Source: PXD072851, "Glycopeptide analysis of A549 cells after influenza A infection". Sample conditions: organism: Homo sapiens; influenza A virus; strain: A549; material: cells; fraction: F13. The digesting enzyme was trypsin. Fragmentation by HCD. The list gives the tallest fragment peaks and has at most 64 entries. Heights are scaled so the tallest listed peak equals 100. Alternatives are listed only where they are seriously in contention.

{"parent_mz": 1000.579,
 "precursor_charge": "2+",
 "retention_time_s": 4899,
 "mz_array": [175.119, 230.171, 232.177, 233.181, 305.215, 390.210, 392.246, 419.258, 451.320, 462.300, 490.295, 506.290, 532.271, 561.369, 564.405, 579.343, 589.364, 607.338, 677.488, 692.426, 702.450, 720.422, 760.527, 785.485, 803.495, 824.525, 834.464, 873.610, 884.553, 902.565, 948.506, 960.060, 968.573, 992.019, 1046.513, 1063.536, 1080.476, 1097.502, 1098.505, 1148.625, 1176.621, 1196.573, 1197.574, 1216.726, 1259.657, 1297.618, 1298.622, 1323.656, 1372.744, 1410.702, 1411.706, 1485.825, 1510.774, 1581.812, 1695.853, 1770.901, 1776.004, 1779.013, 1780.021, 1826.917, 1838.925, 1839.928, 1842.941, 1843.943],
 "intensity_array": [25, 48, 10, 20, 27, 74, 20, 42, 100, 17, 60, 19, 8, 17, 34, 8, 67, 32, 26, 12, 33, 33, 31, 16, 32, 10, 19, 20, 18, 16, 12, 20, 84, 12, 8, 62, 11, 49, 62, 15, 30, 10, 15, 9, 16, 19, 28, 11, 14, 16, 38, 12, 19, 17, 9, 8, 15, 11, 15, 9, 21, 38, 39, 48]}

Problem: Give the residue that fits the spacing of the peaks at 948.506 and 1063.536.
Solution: The observed gap, 115.030, agrees with the residue mass of aspartate (D), 115.027.

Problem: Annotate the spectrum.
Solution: 451.320 y1 +K[+304.2071]; 564.405 y2 +I; 677.488 y3 +L; 824.525 y4 +M[+15.9949]; 392.246 b1 +[+304.2071]-S; 506.290 b2 +N; 607.338 b3 +T; 720.422 b4 +L; 834.464 b5 +N; 948.506 b6 +N; 1063.536 b7 +D; 1176.621 b8 +I; 1323.656 b9 +M[+15.9949]; 760.527 y4-CH4SO; 873.610 y5-CH4SO; 1216.726 y8-CH4SO; 1046.513 b7-NH3; 1259.657 b9-CH4SO; 1372.744 b10-CH4SO; 1485.825 b11-CH4SO; 579.343 a3; 692.426 a4; 1148.625 a8; 968.573 precursor-CH4SO++; 305.215 intact tag

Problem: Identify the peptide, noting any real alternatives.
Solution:
#1 [+304.2071]-SNTLNNDIM[+15.9949]LIK[+304.2071] - 90%

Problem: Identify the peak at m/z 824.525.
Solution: m/z: 824.525 | Ion: y4 | Description: the last 4 residues (MLIK), charge 1+

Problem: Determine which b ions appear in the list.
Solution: b1, b2, b3, b4, b5, b6, b7, b8 and b9.